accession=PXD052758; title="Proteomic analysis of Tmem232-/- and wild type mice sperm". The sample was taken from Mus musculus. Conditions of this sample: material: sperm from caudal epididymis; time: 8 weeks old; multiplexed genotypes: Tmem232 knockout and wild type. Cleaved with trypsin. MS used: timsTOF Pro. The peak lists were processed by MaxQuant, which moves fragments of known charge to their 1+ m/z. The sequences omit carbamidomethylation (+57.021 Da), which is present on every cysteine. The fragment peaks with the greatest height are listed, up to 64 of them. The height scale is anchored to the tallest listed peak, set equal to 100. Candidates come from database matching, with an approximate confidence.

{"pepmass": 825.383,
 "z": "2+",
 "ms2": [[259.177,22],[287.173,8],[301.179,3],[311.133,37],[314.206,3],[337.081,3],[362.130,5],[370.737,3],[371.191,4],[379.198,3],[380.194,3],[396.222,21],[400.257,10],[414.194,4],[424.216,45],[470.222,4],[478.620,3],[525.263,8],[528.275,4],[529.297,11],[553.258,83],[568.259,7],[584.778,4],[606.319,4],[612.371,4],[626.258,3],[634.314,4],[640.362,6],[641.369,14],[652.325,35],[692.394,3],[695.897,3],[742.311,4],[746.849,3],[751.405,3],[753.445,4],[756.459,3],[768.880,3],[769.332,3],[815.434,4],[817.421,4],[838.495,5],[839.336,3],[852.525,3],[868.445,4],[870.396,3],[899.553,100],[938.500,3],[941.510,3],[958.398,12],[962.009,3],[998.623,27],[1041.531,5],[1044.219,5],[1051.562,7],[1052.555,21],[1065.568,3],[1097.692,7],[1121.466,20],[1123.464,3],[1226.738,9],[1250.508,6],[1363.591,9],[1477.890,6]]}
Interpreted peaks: y4 = 568.259, y6 = 742.311, y8 = 958.398, y9 = 1121.466, y10 = 1250.508, y11 = 1363.591, b2 = 287.173, b3 = 400.257, b4 = 529.297, y7-H2O = 839.336, a2 = 259.177
Proposed peptide: [Delta:H(2)C(2)]-LFLEYTDSSYEEK
How sure: fairly confident, 85%
Other possibilities: none of these [doubtful, 15%]
Calculated mass: 1648.7508 Da
Backbone bonds with an ion: 6 of 12
Source protein: Glutathione S-transferase Mu 7 (Gstm7, Q80W21)
Position in protein: 19-31
Organism: Mus musculus
Order not fixed by the main ion series: L1-F2, T6-D7, Y10-K13